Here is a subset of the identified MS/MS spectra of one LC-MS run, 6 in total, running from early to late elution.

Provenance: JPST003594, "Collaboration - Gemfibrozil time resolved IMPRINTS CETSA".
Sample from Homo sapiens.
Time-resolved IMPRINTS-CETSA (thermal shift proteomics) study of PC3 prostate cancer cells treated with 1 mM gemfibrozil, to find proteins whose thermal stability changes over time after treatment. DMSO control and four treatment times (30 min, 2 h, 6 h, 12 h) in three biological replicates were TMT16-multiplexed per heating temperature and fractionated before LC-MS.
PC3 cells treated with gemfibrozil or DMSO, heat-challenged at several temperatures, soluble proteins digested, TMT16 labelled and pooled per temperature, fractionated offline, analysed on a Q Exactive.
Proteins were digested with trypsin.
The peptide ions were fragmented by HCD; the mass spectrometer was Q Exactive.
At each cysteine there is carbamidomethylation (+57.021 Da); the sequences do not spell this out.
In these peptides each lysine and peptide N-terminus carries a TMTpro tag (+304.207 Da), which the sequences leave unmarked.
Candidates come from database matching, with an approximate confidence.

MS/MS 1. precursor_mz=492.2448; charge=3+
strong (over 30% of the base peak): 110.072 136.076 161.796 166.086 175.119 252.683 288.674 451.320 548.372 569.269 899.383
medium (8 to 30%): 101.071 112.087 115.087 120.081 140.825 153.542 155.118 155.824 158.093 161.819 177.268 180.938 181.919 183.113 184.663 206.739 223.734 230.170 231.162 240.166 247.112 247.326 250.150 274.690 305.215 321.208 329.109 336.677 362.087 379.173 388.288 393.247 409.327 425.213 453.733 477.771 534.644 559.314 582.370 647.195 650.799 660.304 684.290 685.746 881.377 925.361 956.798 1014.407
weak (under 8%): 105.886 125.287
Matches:
- RDSQDGSSYR (99%)
Monoisotopic mass: 1473.7133 Da | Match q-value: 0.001
What each peak is:
m/z 288.67: b2++
m/z 569.27: y5
m/z 175.12: y1
m/z 899.38: y8
m/z 136.08: Imm-Y
m/z 101.07: Imm-Q
m/z 305.22: intact tag
m/z 158.09: y1-NH3
m/z 1014.41: y9
m/z 559.31: b2-NH3
m/z 453.73: b5++
m/z 112.09: Imm-R-NH3
m/z 425.21: y3
m/z 231.16: b1++
m/z 881.38: y8-H2O
m/z 684.29: y6
m/z 650.80: b9++

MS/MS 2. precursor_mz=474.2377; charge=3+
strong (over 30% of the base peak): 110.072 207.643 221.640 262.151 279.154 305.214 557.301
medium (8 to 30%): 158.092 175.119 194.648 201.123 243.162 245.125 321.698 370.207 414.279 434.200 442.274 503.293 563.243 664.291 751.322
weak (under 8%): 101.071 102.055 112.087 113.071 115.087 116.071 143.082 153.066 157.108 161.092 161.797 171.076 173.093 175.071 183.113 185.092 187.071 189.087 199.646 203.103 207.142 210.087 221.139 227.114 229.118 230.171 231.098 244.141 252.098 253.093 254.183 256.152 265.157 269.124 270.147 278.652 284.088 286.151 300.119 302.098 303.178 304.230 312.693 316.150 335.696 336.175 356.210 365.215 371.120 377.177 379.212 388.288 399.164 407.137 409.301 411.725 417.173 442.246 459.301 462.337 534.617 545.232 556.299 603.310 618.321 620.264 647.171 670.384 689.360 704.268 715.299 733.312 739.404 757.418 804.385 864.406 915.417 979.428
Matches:
- HDLSTEGDSR (99%)
Monoisotopic mass: 1419.6915 Da | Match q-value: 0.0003
What each peak is:
m/z 262.15: y2
m/z 221.64: b1++
m/z 279.15: b2++
m/z 557.30: b2
m/z 305.21: intact tag
m/z 110.07: Imm-H
m/z 751.32: y7
m/z 442.27: b1
m/z 175.12: y1
m/z 664.29: y6
m/z 434.20: y4
m/z 563.24: y5
m/z 201.12: internal-LS
m/z 245.13: y2-NH3
m/z 158.09: y1-NH3
m/z 370.21: b4-H2O++
m/z 414.28: a1
m/z 335.70: b3++
m/z 112.09: Imm-R-NH3
m/z 864.41: y8
m/z 203.10: internal-TE-CO
m/z 379.21: b4++
m/z 270.15: b2-H2O++
m/z 231.10: internal-TE
m/z 545.23: y5-H2O
m/z 733.31: y7-H2O
m/z 244.14: y2-H2O
m/z 171.08: internal-ST-H2O
m/z 161.09: internal-ST-CO
m/z 670.38: b3
m/z 417.17: y4-NH3
m/z 979.43: y9
m/z 102.06: Imm-E
m/z 284.09: internal-EGD-H2O
m/z 183.11: internal-LS-H2O
m/z 189.09: internal-ST
m/z 187.07: internal-EG
m/z 229.12: internal-DL
m/z 377.18: y3
m/z 302.10: internal-EGD
m/z 157.11: y1-H2O
m/z 316.15: internal-DLS
m/z 739.40: b4-H2O
m/z 757.42: b4

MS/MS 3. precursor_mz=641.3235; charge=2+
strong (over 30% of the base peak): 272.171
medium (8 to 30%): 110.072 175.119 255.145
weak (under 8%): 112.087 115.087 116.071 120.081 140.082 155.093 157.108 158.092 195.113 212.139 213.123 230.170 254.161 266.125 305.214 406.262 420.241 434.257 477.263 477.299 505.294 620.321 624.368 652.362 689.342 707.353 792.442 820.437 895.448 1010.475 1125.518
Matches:
- EAFQDDPR (99%)
Monoisotopic mass: 1280.6322 Da | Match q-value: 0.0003
What each peak is:
m/z 272.17: y2
m/z 175.12: y1
m/z 255.15: y2-NH3
m/z 434.26: b1
m/z 1010.48: b6
m/z 505.29: b2
m/z 254.16: y2-H2O
m/z 158.09: y1-NH3
m/z 652.36: b3
m/z 112.09: Imm-R-NH3
m/z 895.45: b5
m/z 406.26: a1
m/z 120.08: Imm-F
m/z 305.21: intact tag
m/z 624.37: a3
m/z 157.11: y1-H2O
m/z 477.30: a2

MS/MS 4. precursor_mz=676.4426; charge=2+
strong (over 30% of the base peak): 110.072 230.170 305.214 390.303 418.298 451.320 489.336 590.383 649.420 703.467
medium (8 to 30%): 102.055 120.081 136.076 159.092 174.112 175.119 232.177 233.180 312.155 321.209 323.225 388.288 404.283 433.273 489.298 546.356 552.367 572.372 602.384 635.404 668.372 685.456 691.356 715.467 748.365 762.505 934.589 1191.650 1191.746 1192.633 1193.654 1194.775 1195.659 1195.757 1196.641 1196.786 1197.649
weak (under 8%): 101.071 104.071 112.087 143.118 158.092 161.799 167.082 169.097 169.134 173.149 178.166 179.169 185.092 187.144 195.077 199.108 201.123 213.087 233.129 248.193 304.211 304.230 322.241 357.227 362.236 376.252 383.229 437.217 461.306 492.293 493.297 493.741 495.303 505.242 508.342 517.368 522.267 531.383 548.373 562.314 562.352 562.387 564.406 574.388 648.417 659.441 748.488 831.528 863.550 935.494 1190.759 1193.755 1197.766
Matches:
- LATLPTK (99%)
Monoisotopic mass: 1350.8732 Da | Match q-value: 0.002
What each peak is:
m/z 649.42: y3
m/z 418.30: b1
m/z 451.32: y1
m/z 590.38: b3
m/z 305.21: intact tag
m/z 489.34: b2
m/z 703.47: b4
m/z 390.30: a1
m/z 685.46: b4-H2O
m/z 572.37: b3-H2O
m/z 762.51: y4
m/z 934.59: y6
m/z 552.37: y2
m/z 863.55: y5
m/z 562.39: a3
m/z 383.23: internal-ATLP

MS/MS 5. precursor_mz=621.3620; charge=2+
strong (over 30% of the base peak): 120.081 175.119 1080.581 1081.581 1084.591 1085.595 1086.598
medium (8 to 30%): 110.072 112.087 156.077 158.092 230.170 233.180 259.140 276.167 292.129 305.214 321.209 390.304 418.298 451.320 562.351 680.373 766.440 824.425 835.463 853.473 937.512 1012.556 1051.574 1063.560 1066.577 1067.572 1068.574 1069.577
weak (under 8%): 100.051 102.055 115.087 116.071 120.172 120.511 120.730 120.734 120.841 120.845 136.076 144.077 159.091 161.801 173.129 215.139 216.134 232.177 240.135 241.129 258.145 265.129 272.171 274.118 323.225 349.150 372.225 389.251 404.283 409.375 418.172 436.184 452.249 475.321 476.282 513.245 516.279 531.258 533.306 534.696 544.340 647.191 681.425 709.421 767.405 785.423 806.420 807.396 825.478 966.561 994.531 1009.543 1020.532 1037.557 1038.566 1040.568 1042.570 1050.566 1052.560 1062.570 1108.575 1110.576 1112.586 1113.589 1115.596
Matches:
- LGSFGSITR (99%)
Monoisotopic mass: 1240.7100 Da | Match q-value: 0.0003
What each peak is:
m/z 175.12: y1
m/z 120.08: Imm-F
m/z 853.47: b6
m/z 824.43: y8
m/z 259.14: y2-NH3
m/z 418.30: b1
m/z 305.21: intact tag
m/z 158.09: y1-NH3
m/z 562.35: b3
m/z 835.46: b6-H2O
m/z 766.44: b5
m/z 112.09: Imm-R-NH3
m/z 390.30: a1
m/z 276.17: y2
m/z 680.37: y6
m/z 292.13: internal-GSF
m/z 475.32: b2
m/z 533.31: y5
m/z 709.42: b4
m/z 274.12: internal-GSF-H2O
m/z 825.48: a6
m/z 767.41: y7
m/z 681.43: a4
m/z 389.25: y3
m/z 516.28: y5-NH3
m/z 240.14: internal-GSI-H2O
m/z 806.42: y8-H2O
m/z 349.15: internal-GSFG
m/z 372.23: y3-NH3
m/z 966.56: b7
m/z 544.34: b3-H2O
m/z 807.40: y8-NH3
m/z 476.28: y4
m/z 258.15: internal-GSI

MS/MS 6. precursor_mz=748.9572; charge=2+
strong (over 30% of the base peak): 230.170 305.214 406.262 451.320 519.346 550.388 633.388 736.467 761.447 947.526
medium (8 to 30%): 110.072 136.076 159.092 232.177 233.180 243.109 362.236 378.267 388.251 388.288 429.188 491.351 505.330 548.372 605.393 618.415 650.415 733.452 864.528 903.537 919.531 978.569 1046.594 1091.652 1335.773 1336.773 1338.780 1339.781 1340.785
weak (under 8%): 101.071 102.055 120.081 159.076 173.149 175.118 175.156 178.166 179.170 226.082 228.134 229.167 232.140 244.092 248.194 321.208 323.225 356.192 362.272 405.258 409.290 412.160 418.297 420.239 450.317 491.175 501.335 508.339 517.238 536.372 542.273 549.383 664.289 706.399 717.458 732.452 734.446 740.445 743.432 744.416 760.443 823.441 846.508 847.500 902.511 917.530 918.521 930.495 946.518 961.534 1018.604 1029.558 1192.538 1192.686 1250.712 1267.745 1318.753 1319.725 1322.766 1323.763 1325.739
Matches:
- TINQWVK (99%)
Monoisotopic mass: 1495.9008 Da | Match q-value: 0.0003
What each peak is:
m/z 451.32: y1
m/z 406.26: b1
m/z 761.45: b4
m/z 550.39: y2
m/z 633.39: b3
m/z 305.21: intact tag
m/z 736.47: y3
m/z 947.53: b5
m/z 519.35: b2
m/z 919.53: a5
m/z 1046.59: b6
m/z 243.11: internal-NQ
m/z 378.27: a1
m/z 978.57: y5
m/z 733.45: a4
m/z 159.09: Imm-W
m/z 491.35: a2
m/z 864.53: y4
m/z 429.19: internal-NQW
m/z 1091.65: y6
m/z 605.39: a3
m/z 847.50: y4-NH3
m/z 501.34: b2-H2O
m/z 1018.60: a6
m/z 356.19: internal-INQ
m/z 101.07: Imm-Q
m/z 961.53: y5-NH3
m/z 228.13: internal-IN
m/z 542.27: internal-INQW
m/z 740.45: p-NH3++
m/z 930.50: b5-NH3
m/z 743.43: b4-H2O
m/z 744.42: b4-NH3